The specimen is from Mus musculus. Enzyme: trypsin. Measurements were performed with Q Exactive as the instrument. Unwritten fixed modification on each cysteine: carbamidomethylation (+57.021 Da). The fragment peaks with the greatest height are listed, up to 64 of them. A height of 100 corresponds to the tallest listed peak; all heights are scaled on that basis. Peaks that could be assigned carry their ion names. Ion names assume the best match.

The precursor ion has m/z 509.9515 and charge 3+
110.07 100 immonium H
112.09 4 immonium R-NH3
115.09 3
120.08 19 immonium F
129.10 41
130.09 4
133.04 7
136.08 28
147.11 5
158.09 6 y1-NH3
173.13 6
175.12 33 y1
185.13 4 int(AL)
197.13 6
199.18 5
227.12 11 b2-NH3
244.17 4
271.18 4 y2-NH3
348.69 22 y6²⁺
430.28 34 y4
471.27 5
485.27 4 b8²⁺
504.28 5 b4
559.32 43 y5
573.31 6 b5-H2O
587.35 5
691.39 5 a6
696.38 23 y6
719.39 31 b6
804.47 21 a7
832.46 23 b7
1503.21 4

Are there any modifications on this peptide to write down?
The answer is no.

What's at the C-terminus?
Arginine, i.e. R.

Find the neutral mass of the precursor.
1526.833 Da, from (m/z − 1.00728) × 3.

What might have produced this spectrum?
  SRFLSQIHEAALR - 99%